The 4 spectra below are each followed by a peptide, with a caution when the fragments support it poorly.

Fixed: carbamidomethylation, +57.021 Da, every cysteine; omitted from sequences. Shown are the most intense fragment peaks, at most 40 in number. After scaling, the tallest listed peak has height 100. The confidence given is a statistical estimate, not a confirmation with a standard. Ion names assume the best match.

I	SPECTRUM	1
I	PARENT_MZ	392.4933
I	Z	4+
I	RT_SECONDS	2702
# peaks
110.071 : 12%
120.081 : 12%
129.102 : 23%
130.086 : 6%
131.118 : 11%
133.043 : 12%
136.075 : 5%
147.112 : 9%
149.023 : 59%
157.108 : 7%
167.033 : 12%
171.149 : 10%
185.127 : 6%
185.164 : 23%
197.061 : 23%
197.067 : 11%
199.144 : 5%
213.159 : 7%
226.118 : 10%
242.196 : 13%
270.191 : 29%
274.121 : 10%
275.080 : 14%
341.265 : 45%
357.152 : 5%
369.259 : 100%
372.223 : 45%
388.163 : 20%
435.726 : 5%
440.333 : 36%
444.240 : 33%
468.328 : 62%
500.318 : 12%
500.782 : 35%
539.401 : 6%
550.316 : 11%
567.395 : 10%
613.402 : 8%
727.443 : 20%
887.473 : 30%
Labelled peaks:
147.112  y1 +K
372.223  y3 +PQ
500.318  y4 +K
613.402  y5 +L
727.443  y6 +N
887.473  y7 +C
444.240  y7++
500.782  y8++ +L
550.316  y9++ +V
270.191  b2 +RL
369.259  b3 +V
468.328  b4 +V
567.395  b5 +V
129.102  y1-H2O
130.086  y1-NH3
435.726  y7-NH3++
242.196  a2
341.265  a3
440.333  a4
539.401  a5
171.149  internal-VV-CO
185.164  internal-LV-CO
199.144  internal-VV
213.159  internal-LV
226.118  internal-PQ
274.121  internal-LC
275.080  internal-CN
388.163  internal-LCN
133.043  C(cam) immonium
Best match: RLVVVLCNLKPQK
Probability correct: 99%
Calculated mass: 1565.9440 Da
Organism: Homo sapiens

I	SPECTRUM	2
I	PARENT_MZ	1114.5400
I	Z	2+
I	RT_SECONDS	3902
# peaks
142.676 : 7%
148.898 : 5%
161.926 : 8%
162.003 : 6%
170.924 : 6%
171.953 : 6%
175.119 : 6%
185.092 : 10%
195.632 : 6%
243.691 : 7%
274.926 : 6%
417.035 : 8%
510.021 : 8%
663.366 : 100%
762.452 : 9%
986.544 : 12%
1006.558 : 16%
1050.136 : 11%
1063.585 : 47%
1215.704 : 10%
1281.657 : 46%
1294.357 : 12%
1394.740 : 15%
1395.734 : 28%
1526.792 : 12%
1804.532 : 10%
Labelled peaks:
175.119  y1 +R
663.366  y5
1006.558  y8 +PFV
1063.585  y9 +G
1281.657  y11 +SM
1394.740  y12 +L
185.092  b2 +SP
Best match: SPMDGTSSALSMGPFVPFIMR
Probability correct: 90%
Calculated mass: 2227.0476 Da
Organism: Homo sapiens

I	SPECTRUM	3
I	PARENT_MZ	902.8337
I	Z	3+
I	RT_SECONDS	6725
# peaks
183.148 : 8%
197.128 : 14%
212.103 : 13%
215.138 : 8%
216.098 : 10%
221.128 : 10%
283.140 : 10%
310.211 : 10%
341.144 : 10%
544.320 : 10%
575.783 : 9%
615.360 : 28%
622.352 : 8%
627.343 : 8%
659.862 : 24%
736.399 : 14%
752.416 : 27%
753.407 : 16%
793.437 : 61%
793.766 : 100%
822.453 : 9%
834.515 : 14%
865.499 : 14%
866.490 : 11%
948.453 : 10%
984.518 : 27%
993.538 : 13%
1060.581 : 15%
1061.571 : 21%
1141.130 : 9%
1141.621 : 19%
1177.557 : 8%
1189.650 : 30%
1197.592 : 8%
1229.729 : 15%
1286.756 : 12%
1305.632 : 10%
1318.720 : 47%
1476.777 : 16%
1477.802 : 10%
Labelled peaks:
544.320  y5
615.360  y6 +A
752.416  y7 +H
865.499  y8 +I
1318.720  y12
659.862  y12++
822.453  y15++ +PN[Deamidated]I
1141.621  y21++
793.766  y22+++ +P
215.138  b2 +IT
984.518  y18-NH3++
197.128  b2-H2O
310.211  b3-H2O
341.144  internal-PNE
622.352  internal-PPSILN
Best match: ITIPPSILNNPN[Deamidated]IPNEIIHALQAGR
Probability correct: 65%
Could also be: ITIPPSILN[Deamidated]NPNIPNEIIHALQAGR (confidence 10%); ITIPPSILNNPNIPNEIIHALQAGR selected as M+1 (confidence 10%); ITIPPSILNN[Deamidated]PNIPNEIIHALQAGR (confidence 5%)
Organism: Homo sapiens

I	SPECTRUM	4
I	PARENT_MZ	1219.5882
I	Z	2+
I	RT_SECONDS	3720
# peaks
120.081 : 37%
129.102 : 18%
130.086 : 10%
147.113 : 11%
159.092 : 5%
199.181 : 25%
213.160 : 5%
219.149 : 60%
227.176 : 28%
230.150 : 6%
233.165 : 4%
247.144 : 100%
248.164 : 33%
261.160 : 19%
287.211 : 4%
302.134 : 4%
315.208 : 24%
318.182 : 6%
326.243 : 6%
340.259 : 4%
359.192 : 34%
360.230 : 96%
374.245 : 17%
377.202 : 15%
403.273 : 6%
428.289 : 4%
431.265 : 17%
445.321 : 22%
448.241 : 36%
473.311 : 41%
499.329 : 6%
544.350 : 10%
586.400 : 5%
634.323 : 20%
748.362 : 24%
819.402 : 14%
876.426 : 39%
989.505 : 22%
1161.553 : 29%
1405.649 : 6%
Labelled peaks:
147.113  y1 +K
248.164  y2 +T
377.202  y3 +E
448.241  y4 +A
634.323  y5 +W
748.362  y6 +N
819.402  y7 +A
876.426  y8 +G
989.505  y9 +L
1161.553  y11 +GD
247.144  b2 +FV
360.230  b3 +I
473.311  b4 +I
586.400  b5 +L
129.102  y1-H2O
130.086  y1-NH3
230.150  y2-H2O
359.192  y3-H2O
219.149  a2
445.321  a4
199.181  internal-II-CO
213.160  internal-VI
227.176  internal-II
302.134  internal-AET
326.243  internal-VII
340.259  internal-IIL
120.081  F immonium
159.092  W immonium
Best match: FVIILADDM[Oxidation]GWGDLGANWAETK
Probability correct: 99%
Calculated mass: 2437.1624 Da
Organism: Homo sapiens

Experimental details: organism=Homo sapiens. Fragmentation used: HCD.